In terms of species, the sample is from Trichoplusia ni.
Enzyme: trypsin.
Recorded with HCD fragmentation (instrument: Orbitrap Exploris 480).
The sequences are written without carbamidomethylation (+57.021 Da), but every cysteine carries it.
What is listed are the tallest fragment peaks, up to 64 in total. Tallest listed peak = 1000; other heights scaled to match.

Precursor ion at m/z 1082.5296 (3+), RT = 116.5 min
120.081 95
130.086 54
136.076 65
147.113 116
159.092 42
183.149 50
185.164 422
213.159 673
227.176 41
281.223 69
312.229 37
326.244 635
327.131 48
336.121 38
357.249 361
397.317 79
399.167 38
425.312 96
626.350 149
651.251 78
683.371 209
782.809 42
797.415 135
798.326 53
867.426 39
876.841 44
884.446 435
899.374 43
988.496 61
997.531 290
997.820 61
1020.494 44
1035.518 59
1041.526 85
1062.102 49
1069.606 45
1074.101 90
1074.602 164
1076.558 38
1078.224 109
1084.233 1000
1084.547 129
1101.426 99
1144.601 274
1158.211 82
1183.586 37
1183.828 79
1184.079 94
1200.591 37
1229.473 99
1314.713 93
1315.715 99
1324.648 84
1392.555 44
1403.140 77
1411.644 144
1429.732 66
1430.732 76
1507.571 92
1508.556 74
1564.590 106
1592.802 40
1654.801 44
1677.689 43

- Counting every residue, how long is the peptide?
  29 residues in total.

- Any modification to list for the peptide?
  No, nothing to report.

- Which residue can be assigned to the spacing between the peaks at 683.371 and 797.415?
  The distance between the peaks is 114.044, which fits the residue mass of asparagine (N), 114.043.

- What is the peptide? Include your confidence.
  VILVPWDHDFTSDQYDGLFISNGPGDPIK
Match probability: 0.99
Not ruled out: none found

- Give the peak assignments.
  imm. F = 120.081, y1-NH3+ = 130.086, imm. Y = 136.076, y1+ = 147.113, imm. W = 159.092, a2+ = 185.164, b2+ = 213.159, internal IL = 227.176, b3+ = 326.244, internal GPGD = 327.131, internal YDG = 336.121, y3+ = 357.249, a4+ = 397.317, internal PWD = 399.167, b4+ = 425.312, y6+ = 626.350, internal PWDHD = 651.251, y7+ = 683.371, y8+ = 797.415, internal PWDHDF = 798.326, y9-NH3+ = 867.426, y9+ = 884.446, y10+ = 997.531, y11+ = 1144.601, y13+ = 1314.713, y13+ 13C = 1315.715, y14+ = 1429.732, y14+ 13C = 1430.732, y15+ = 1592.802

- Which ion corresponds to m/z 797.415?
  The ion observed at m/z 797.415 is y8+. It represents the last 8 residues (NGPGDPIK), charge 1+.

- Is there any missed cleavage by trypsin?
  It has none.

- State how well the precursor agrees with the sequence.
  m/z (calc) = 1082.5312; error = -1.5 ppm.

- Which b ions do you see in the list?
  b2, b3 and b4.